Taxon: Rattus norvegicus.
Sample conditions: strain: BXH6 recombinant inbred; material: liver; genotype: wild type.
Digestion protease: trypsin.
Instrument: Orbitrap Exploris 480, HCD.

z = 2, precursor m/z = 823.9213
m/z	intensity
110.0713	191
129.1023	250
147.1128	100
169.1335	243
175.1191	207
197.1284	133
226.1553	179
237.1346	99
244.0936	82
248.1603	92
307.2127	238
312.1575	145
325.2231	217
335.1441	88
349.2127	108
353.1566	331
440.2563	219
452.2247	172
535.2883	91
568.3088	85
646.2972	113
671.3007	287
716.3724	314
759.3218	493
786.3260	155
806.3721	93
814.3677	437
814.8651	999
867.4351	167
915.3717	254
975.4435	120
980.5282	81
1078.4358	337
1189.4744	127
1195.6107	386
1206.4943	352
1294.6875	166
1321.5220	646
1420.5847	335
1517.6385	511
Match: SQHVNTLGQFWTTK
Confidence: 99%
Elemental formula: C74H111N21O22; Monoisotopic mass: 1645.8213 Da; Precursor mass error: +4.1 ppm; Share of listed intensity explained: 25%; Source protein: Dehydrogenase/reductase 3 (Dhrs3, A0ABZ3NNF2); Protein's organism: Rattus norvegicus; Precursor neutral mass: 1645.828 Da
What each peak is: 110.0713 = imm. H | 129.1023 = y(1)-H2O | 147.1128 = y(1) | 248.1603 = y(2) | 335.1441 = b(3)-H2O | 353.1566 = b(3) | 452.2247 = b(4) | 535.2883 = y(4) | 716.3724 = y(12)++ | 867.4351 = y(7) | 980.5282 = y(8) | 1195.6107 = y(10) | 1294.6875 = y(11)
Another precursor seems to contribute: KPVDQYEDC[Methylthio]YLAR, charge 2, m/z 823.37; its peaks: 175.1191 = y(1) | 226.1553 = b(2) | 325.2231 = b(3) | 568.3088 = b(5) | 671.3007 = y(5) | 786.3260 = y(6) | 915.3717 = y(7) | 975.4435 = b(8) | 1078.4358 = y(8) | 1206.4943 = y(9) | 1321.5220 = y(10) | 1420.5847 = y(11) | 1517.6385 = y(12)